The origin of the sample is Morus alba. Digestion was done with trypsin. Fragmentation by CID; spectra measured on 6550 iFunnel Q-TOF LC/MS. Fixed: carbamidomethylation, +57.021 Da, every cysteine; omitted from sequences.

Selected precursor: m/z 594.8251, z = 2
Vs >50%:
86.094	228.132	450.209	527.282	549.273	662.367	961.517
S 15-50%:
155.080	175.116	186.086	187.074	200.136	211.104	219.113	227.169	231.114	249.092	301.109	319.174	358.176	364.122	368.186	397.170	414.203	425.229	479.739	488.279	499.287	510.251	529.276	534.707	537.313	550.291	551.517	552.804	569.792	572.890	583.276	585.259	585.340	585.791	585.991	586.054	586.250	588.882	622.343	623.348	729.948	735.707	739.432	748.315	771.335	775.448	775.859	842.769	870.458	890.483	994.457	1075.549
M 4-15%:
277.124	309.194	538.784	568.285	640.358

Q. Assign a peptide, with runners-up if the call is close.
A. LNADLLVMGSR (0.99)

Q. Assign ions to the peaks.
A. imm. L/I (86.09), y(1) (175.12), internal NA (186.09), a(2) (200.14), b(2)-17 (211.10), b(2) (228.13), internal VM (231.11), y(3) (319.17), b(4)-17 (397.17), b(4) (414.20), y(4) (450.21), a(5) (499.29), b(5)-17 (510.25), b(5) (527.28), y(10)-18^2 (529.28), y(5) (549.27), b(6)-17 (623.35), b(6) (640.36), y(6) (662.37), b(7) (739.43), y(7) (775.45), b(8) (870.46), y(8) (890.48), y(9) (961.52), y(10) (1075.55)